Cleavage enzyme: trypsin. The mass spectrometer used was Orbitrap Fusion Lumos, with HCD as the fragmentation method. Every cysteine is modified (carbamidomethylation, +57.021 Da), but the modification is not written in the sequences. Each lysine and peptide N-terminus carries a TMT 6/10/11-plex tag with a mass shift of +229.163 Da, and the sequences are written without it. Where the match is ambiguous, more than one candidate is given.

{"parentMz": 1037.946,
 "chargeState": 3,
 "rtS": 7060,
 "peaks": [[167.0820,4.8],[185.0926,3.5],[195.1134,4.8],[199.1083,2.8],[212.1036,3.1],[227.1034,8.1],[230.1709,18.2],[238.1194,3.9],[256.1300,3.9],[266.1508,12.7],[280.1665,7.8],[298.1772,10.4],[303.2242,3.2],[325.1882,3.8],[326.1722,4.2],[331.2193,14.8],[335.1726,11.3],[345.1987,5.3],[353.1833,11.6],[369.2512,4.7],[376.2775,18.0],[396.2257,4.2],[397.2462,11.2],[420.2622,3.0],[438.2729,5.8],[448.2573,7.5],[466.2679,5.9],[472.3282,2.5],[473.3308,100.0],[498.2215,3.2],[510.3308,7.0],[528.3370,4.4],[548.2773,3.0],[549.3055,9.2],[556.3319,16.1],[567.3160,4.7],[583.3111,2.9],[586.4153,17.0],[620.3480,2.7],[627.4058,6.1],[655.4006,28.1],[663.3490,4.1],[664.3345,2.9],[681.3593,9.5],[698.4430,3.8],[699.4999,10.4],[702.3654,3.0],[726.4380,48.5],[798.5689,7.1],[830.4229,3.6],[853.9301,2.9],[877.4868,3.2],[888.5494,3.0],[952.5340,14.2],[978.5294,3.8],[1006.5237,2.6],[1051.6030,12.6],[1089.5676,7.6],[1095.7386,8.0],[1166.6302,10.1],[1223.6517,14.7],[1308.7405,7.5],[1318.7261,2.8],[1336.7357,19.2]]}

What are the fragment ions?
- y1+, 376.2775
- y2+, 473.3308
- y3+, 586.4153
- y4+, 699.4999
- y5+, 798.5689
- y8+, 1095.7386
- y15++, 888.5494
- b1+, 331.2193
- b4+, 556.3319
- b5+, 655.4006
- b6+, 726.4380
- b8+, 952.5340
- b9+, 1051.6030
- b10+, 1166.6302
- b11+, 1223.6517
- b12+, 1336.7357
- b12-H2O+, 1318.7261
- a1+, 303.2242
- a4+, 528.3370
- a5+, 627.4058
- a6+, 698.4430
- a12+, 1308.7405
- internal PS-H2O, 167.0820
- internal PS, 185.0926
- internal PP, 195.1134
- internal PE-CO, 199.1083
- internal NP, 212.1036
- internal PE, 227.1034
- internal PAS-H2O, 238.1194
- internal PAS, 256.1300
- internal PPA, 266.1508
- internal PSL-H2O, 280.1665
- internal PSL, 298.1772
- internal PGAV, 325.1882
- internal PEV, 326.1722
- internal PPAS, 353.1833
- internal PGAVA, 396.2257
- internal PSLV, 397.2462
- internal PPASI, 466.2679
- internal PEVN(deam)G, 498.2215
- internal PSLVI, 510.3308
- internal PPASIT, 567.3160
- whole tag, 230.1709

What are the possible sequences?
1. TPGAVAPEVN(deam)GLPPASITNPSLVIIPK	0.99